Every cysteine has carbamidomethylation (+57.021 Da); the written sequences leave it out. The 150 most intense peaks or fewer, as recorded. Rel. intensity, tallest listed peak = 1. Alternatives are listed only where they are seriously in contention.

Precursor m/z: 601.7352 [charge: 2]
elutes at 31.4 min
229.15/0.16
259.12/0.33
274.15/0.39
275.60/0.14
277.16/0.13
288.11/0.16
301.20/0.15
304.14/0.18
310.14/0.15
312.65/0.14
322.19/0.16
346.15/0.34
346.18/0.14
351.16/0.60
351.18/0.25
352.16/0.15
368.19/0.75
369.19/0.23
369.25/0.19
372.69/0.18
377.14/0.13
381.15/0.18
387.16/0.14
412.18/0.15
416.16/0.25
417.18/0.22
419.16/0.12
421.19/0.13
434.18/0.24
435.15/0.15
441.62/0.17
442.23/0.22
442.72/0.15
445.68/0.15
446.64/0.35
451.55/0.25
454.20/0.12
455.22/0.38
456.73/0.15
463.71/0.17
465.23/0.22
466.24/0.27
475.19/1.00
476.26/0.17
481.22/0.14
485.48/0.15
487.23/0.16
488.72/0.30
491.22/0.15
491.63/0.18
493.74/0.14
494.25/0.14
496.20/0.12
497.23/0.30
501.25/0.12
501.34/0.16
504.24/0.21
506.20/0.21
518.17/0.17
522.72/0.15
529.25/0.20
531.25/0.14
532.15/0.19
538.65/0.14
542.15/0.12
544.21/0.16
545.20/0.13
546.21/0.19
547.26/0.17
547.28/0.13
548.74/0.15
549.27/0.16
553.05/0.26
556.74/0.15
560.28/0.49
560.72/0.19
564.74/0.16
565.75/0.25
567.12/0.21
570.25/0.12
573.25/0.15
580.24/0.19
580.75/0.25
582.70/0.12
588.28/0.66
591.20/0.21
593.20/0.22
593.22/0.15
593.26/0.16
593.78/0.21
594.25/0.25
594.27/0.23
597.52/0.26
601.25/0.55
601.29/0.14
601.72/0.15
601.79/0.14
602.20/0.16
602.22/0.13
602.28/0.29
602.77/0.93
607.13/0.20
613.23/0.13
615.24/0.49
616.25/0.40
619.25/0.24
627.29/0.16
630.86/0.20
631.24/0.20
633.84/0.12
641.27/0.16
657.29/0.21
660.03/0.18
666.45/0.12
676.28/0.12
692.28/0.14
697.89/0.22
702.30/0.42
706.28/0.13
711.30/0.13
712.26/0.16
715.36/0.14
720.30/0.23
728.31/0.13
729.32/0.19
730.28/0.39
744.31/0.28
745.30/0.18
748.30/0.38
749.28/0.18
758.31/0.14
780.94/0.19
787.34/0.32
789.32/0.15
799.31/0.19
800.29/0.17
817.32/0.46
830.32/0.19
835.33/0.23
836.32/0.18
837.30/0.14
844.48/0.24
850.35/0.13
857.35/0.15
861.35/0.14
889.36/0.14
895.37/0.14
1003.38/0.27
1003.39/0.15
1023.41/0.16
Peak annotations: 368.19 = y2 +WY; 455.22 = y3 +S; 615.24 = y4 +C; 728.31 = y5 +L; 857.35 = y6 +E; 346.15 = b3 +SEE; 475.19 = b4 +E; 588.28 = b5 +L; 748.30 = b6 +C; 835.33 = b7 +S; 570.25 = b5-H2O; 730.28 = b6-H2O; 817.32 = b7-H2O; 1003.38 = b8-H2O; 369.19 = y2 iso1; 476.26 = b4 iso1; 749.28 = b6 iso1
Rank 1: SEEELCSWY
Probability: 99%
PTMs: only the fixed ones
Formula: C52H71N11O20S
Calculated mass: 1201.4598 Da
Error: -3.2 ppm
Intensity explained: 19%
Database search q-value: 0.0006
Neutral mass: 1201.456 Da

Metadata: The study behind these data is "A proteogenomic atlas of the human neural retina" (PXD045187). Organism: Homo sapiens. Experimental condition: material: neural retina; clinical group: healthy (no visual impairment). Proteins were cut into peptides with chymotrypsin. For these measurements the instrument was timsTOF Pro 2. Low-resolution MS/MS; allow 0.5 m/z on fragment masses.